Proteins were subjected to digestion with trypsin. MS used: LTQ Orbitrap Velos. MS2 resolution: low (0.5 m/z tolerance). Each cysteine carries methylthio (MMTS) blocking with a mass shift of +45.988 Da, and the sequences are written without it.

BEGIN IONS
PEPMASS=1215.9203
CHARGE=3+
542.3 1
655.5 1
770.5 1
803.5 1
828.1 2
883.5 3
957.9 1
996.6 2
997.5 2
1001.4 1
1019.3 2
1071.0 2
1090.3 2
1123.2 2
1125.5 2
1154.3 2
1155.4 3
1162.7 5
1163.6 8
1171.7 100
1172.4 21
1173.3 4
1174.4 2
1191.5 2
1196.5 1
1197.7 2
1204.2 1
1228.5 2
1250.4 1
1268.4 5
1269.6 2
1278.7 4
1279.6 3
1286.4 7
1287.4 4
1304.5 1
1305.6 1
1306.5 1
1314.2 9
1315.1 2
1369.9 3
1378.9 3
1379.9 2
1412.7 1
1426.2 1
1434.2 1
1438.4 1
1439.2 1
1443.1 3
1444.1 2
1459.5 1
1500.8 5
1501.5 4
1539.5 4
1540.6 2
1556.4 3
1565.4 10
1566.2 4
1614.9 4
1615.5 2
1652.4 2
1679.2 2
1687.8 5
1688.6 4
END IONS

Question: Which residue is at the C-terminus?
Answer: R (arginine).

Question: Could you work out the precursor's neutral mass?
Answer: 3644.739 Da, obtained as 3 × (m/z − 1.00728).

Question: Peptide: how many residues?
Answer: Residue count: 33.

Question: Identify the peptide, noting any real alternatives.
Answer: TSTQVEDEEATIPSQDFIDKNTAELNNLQAAPR (99%)

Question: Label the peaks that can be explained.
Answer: 1171.7 y21 2+, 1565.4 y28 2+, 1314.2 y24 2+, 1163.6 a11, 1162.7 y21-H2O 2+, 1500.8 y27 2+, 1687.8 b31 2+, 1278.7 y23 2+, 1614.9 y29 2+, 883.5 y8, 1443.1 y26 2+, 1378.9 y25 2+, 1556.4 y28-H2O 2+, 1269.6 y23-H2O 2+, 1652.4 b30 2+, 1019.3 b9

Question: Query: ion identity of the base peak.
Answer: You are looking at y21 2+ at m/z 1171.7, which corresponds to the last 21 residues (PSQDFIDKNTAELNNLQAAPR), charge 2+.

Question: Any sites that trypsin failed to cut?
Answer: n = 1; after K20.